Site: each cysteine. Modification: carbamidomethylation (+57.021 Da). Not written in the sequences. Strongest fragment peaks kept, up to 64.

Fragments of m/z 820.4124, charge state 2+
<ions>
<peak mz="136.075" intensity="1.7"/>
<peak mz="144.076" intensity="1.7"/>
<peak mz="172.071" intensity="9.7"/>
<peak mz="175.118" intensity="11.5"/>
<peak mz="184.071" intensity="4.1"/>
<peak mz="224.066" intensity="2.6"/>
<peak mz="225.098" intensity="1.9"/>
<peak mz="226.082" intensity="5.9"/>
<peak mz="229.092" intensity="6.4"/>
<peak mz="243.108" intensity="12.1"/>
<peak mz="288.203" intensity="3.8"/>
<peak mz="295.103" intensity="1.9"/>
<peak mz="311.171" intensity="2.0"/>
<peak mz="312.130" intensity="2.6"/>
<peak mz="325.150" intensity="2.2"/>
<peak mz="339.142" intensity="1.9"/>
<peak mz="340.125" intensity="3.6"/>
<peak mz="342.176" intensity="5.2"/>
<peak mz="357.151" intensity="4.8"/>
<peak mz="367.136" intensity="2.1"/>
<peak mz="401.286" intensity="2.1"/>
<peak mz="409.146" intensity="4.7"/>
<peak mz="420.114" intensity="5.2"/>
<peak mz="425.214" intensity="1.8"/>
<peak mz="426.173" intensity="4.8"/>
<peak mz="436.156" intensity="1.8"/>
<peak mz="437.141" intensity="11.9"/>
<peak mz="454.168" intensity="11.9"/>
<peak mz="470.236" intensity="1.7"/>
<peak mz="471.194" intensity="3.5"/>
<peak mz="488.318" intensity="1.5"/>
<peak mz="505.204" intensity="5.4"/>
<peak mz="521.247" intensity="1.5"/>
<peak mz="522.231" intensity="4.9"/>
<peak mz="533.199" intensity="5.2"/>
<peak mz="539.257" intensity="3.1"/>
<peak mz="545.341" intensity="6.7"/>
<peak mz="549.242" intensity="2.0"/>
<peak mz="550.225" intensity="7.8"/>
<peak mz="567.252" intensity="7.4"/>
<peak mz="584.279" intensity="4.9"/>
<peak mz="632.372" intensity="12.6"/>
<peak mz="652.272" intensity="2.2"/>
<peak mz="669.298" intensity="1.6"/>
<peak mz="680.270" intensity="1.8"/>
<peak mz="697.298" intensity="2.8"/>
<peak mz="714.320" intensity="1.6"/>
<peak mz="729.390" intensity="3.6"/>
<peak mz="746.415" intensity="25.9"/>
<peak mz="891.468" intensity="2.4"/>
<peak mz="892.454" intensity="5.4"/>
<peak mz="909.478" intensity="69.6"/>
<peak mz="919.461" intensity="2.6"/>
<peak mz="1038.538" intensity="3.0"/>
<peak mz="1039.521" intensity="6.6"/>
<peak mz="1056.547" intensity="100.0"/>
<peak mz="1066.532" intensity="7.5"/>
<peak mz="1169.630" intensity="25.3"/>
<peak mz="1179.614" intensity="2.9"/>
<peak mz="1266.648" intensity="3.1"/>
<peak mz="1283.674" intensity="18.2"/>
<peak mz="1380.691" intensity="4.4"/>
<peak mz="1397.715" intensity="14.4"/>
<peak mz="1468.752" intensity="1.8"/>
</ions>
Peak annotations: y1 +R at 175.118 | y2 +I at 288.203 | y3 +L at 401.286 | y4 +S at 488.318 | y5 +G at 545.341 | y6 +S at 632.372 | y7 +N at 746.415 | y8 +Y at 909.478 | y9 +F at 1056.547 | y10 +L at 1169.630 | y11 +N at 1283.674 | y12 +N at 1397.715 | y13 +A at 1468.752 | b2 +NG at 172.071 | b3 +A at 243.108 | b4 +N at 357.151 | b5 +N at 471.194 | b6 +L at 584.279 | y7-NH3 at 729.390 | y8-H2O at 891.468 | y8-NH3 at 892.454 | y9-H2O at 1038.538 | y9-NH3 at 1039.521 | y11-NH3 at 1266.648 | y12-NH3 at 1380.691 | b3-H2O at 225.098 | b3-NH3 at 226.082 | b4-H2O at 339.142 | b4-NH3 at 340.125 | b5-NH3 at 454.168 | b6-NH3 at 567.252 | b7-NH3 at 714.320 | a2 at 144.076 | internal-NN at 229.092 | internal-NNL at 342.176 | imm. Y at 136.075
Possible peptides:
1. NGANNLFYNSGSLIR	99%
Formula: C71H110N22O23
Precursor error: -0.7 ppm
Cleavages seen: 13 of 14
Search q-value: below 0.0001
Protein: Secretion system C-terminal sorting domain-containing protein (Fjoh_1188, A5FKP5)
Location: 700-714
Measured neutral mass: 1638.810 Da

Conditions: Organism(s): Flavobacterium johnsoniae UW101. Cells fractionated into membrane, soluble and culture fluid; SDS-PAGE, 12 gel bands excised, in-gel trypsin digestion; label-free LC-MS/MS on Orbitrap Fusion Lumos. Experimental condition: strain: UW101; extract: SDS-PAGE gel bands, trypsin digest. Enzyme used for proteolysis: trypsin. Acquired on Orbitrap Fusion Lumos.